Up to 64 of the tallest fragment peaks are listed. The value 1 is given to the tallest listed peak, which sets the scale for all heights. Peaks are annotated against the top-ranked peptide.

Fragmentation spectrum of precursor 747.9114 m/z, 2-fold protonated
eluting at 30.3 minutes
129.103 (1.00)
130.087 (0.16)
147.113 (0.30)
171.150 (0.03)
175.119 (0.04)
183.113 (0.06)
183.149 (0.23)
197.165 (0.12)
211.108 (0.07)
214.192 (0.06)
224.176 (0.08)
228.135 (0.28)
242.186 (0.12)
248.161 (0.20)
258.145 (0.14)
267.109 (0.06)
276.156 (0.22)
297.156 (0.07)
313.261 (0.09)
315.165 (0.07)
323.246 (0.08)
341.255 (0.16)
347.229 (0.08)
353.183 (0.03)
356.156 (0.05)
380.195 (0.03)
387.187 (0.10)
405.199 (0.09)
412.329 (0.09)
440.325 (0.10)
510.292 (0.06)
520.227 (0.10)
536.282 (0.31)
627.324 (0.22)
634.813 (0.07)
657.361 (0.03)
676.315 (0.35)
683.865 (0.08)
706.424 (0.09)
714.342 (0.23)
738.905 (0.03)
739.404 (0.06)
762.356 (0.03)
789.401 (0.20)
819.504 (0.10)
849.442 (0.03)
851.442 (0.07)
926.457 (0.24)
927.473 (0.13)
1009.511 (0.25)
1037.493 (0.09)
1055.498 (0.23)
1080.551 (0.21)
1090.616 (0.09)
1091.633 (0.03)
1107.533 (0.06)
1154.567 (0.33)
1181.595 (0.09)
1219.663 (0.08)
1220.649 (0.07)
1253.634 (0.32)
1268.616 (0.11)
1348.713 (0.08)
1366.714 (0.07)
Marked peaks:
  147.113 y1 +K
  276.156 y2 +E
  405.199 y3 +E
  520.227 y4 +D
  676.315 y6 +GV
  789.401 y7 +L
  926.457 y8 +H
  1055.498 y9 +E
  1154.567 y10 +V
  1253.634 y11 +V
  627.324 y11^2+
  1366.714 y12 +I
  683.865 y12^2+
  242.186 b2 +KI
  341.255 b3 +V
  440.325 b4 +V
  706.424 b6 +EH
  819.504 b7 +L
  1090.616 b10 +GVD
  1219.663 b11 +E
  1348.713 b12 +E
  129.103 y1-H2O
  130.087 y1-NH3
  258.145 y2-H2O
  387.187 y3-H2O
  1037.493 y9-H2O
  224.176 b2-H2O
  323.246 b3-H2O
  214.192 a2
  313.261 a3
  412.329 a4
  738.905 precursor-H2O^2+
  739.404 precursor-NH3^2+
  267.109 int EH
  380.195 int EHL
Proposed peptide: KIVVEHLGVDEEK (confidence 99%)
Modifications: none
Chemical formula: C66H111N17O22
Intensity explained: 64%
Cleavages seen: 11 of 12
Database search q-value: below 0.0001
Source protein: Acyl carrier protein (acpP, A1B2X1)
Organism: Paracoccus denitrificans
Neutral mass: 1493.808 Da
Order not fixed by the main ion series: G8-V9
Probable second peptide in the scan: LNSTAGTGHFYVTK (2+), giving b2 228.135, y2 248.161, b3 315.165, y3 347.229, y4 510.292, y5 657.361, y7 851.442, y9 1009.511, y10 1080.551, y11 1181.595

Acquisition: The origin of the sample is Paracoccus denitrificans PD1222. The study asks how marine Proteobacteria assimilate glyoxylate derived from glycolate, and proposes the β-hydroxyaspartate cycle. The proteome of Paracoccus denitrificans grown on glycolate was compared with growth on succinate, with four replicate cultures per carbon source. Sample details: strain: PD1222; material: cells; time: mid-exponential phase; extract: SDS lysate, tryptic peptides (SP3). Protease: trypsin. The mass spectrometer was Q Exactive.